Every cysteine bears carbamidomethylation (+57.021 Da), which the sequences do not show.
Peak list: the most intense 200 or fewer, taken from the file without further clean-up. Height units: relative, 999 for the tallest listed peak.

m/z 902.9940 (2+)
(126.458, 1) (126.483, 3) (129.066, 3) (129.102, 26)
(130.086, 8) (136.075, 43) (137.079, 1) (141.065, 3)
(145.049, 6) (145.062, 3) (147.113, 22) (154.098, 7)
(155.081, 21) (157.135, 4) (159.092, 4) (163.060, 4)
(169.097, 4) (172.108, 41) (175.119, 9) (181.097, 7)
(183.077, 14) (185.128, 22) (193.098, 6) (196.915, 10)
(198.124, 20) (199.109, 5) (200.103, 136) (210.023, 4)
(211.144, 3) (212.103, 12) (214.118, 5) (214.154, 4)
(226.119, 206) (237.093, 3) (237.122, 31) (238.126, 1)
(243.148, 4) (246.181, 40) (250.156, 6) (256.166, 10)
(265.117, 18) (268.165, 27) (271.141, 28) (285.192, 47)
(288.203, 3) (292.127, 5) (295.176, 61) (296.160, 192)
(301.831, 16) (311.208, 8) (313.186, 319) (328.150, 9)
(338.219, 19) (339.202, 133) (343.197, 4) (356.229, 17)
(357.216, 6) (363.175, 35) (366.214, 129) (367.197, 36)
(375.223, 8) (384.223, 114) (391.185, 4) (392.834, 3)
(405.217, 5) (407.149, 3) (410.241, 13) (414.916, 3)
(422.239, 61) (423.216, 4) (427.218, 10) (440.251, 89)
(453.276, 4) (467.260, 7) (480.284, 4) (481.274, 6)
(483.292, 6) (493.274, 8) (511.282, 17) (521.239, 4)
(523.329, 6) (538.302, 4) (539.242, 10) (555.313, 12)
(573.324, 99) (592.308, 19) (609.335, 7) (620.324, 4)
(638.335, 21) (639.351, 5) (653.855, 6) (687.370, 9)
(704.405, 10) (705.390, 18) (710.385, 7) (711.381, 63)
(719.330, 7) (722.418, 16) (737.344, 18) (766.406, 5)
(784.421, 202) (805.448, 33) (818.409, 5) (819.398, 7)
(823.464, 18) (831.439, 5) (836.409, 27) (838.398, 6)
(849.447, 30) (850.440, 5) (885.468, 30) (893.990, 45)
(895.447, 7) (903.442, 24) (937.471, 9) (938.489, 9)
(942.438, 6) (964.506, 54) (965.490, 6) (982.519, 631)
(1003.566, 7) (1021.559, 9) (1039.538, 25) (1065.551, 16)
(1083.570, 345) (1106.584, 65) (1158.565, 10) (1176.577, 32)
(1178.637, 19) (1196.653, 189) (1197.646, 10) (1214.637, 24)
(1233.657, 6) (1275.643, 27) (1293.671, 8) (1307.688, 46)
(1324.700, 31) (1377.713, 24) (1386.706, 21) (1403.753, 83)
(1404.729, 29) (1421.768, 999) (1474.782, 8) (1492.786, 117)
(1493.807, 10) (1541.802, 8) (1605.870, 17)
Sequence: QALAPQLTPTPNPTEVK
Probability: 99%
Modified residues: none
Error: +0.2 ppm
Share of listed intensity explained: 85%
Source protein: BUB protein kinase (SMACR_00378, A0A8S8ZRC3)
Taxon: Sordaria macrospora
Neutral mass: 1803.973 Da
Fragment assignments:
ion	m/z
y1	147.113
y2	246.181
y3	375.223
y5	573.324
y6	687.370
y7	784.421
y8	885.468
y9	982.519
y10	1083.570
y11	1196.653
y12	1324.700
y13	1421.768
y13²⁺	711.381
y14	1492.786
y15	1605.870
b2	200.103
b3	313.186
b4	384.223
b5	481.274
b6	609.335
b7	722.418
b8	823.464
b10	1021.559
y1-H2O	129.102
y1-NH3	130.086
y3-H2O	357.216
y5-H2O	555.313
y7-H2O	766.406
y9-H2O	964.506
y9-NH3	965.490
y10-H2O	1065.551
y11-H2O	1178.637
y12-NH3	1307.688
y12-H2O²⁺	653.855
y13-H2O	1403.753
y13-NH3	1404.729
y14-H2O	1474.782
b2-NH3	183.077
b3-H2O	295.176
b3-NH3	296.160
b4-H2O	366.214
b4-NH3	367.197
b6-NH3	592.308
b7-H2O	704.405
b7-NH3	705.390
b8-H2O	805.448
b10-H2O	1003.566
b12-H2O	1214.637
b15-H2O	1541.802
a2	172.108
a3	285.192
a4	356.229
parent-H2O²⁺	893.990
internal-AL-CO	157.135
internal-AP	169.097
internal-TP-H2O	181.097
internal-AL	185.128
internal-PQ-CO	198.124
internal-TP	199.109
internal-PN	212.103
internal-PQ	226.119
internal-ALA	256.166
internal-PTE	328.150
internal-PQL	339.202
internal-QLT	343.197
internal-LAPQ	410.241
internal-PTEV	427.218
internal-PQLT	440.251
internal-PNPTE	539.242
y11+i	1197.646

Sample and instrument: Source organism: Sordaria macrospora. Digestion of the proteins employed trypsin.